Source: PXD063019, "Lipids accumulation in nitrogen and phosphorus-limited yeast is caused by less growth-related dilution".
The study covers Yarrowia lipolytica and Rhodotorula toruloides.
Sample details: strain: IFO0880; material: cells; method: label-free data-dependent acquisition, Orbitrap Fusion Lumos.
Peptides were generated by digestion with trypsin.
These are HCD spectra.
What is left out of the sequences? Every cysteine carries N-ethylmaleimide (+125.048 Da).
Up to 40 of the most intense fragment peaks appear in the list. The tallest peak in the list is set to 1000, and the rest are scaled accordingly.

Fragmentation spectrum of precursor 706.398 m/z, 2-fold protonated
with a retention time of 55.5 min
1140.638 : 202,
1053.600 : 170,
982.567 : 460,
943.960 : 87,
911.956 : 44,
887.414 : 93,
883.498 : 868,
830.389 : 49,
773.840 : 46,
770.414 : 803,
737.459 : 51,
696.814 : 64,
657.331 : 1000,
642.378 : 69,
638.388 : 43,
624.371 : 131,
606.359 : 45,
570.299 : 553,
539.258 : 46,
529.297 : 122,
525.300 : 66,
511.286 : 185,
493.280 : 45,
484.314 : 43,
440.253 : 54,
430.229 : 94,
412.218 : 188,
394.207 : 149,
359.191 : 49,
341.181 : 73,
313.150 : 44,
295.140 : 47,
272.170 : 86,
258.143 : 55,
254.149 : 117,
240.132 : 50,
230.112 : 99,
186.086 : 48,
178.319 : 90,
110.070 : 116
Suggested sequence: ATVSAVLLSPSNPR
How sure: 99%
PTMs: none | Formula: C61H106N18O20 | Monoisotopic mass: 1410.7831 Da | Cleavages seen: 7 of 13 | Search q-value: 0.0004
Peak labels:
m/z 272.170: y2
m/z 570.299: y5
m/z 657.331: y6
m/z 770.414: y7
m/z 883.498: y8
m/z 982.567: y9
m/z 1053.600: y10
m/z 359.191: b4
m/z 430.229: b5
m/z 529.297: b6
m/z 642.378: b7
m/z 254.149: b3-H2O
m/z 341.181: b4-H2O
m/z 412.218: b5-H2O
m/z 511.286: b6-H2O
m/z 624.371: b7-H2O
m/z 737.459: b8-H2O
m/z 240.132: internal VSA-H2O
m/z 258.143: internal VSA